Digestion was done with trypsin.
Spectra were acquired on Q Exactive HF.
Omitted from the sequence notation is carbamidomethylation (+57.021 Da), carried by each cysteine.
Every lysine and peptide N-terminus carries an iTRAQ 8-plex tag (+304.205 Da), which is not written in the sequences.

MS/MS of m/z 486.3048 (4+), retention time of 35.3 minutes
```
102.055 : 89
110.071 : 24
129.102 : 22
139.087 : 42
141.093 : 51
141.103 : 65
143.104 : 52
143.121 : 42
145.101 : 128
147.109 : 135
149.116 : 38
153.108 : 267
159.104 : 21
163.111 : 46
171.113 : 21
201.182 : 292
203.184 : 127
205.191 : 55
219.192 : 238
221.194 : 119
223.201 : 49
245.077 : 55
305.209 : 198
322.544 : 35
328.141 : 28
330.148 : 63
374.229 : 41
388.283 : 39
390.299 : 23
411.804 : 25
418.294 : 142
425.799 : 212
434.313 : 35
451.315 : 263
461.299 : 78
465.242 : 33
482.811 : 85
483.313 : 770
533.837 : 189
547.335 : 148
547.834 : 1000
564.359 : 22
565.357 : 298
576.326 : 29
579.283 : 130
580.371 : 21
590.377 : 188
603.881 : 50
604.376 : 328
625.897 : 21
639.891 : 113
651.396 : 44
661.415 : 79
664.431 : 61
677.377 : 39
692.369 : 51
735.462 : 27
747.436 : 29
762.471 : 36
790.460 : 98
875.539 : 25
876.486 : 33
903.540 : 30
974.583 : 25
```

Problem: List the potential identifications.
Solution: LKDELAVNK (prob. 99%)

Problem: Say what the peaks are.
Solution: 102.055 imm. E | 171.113 internal AV | 245.077 internal DE | 305.209 tag ion | 390.299 a1 | 418.294 b1 | 425.799 b2^2 | 451.315 y1 | 483.313 b3^2 | 547.834 b4^2 | 565.357 y2 | 604.376 b5^2 | 639.891 b6^2 | 664.431 y3 | 677.377 internal KDE | 735.462 y4 | 790.460 internal KDEL